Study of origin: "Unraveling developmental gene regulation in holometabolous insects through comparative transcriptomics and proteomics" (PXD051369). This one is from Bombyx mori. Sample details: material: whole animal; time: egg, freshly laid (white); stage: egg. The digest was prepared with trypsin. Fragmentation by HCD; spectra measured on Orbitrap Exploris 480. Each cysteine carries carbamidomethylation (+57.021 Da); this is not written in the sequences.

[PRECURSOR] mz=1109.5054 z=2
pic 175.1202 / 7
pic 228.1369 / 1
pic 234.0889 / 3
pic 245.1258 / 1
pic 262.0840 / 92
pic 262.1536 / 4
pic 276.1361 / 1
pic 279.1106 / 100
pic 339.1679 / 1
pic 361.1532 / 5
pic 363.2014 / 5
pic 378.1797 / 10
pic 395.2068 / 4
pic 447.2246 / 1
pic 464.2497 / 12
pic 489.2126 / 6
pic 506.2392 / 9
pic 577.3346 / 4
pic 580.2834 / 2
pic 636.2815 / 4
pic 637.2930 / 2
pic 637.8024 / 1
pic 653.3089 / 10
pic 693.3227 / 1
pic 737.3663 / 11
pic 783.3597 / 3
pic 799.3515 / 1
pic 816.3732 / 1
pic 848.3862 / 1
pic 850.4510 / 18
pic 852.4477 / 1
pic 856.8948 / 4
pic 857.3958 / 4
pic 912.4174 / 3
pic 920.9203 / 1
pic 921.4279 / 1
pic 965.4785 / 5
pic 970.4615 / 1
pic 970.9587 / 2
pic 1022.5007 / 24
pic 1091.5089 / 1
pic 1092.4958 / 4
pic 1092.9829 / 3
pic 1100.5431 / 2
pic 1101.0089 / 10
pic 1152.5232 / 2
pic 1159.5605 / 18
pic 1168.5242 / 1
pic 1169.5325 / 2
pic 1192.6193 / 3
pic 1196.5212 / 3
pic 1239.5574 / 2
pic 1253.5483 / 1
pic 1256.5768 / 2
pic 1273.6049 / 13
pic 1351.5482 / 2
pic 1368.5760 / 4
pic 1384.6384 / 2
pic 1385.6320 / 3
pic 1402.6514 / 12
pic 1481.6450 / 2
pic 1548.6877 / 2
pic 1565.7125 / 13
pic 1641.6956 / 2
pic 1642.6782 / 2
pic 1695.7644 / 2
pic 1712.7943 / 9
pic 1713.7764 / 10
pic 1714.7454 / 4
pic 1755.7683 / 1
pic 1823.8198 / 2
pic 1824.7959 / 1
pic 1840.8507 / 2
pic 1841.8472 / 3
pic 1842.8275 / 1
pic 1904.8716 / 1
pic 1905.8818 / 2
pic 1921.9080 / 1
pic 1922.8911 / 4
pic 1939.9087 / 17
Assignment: unidentified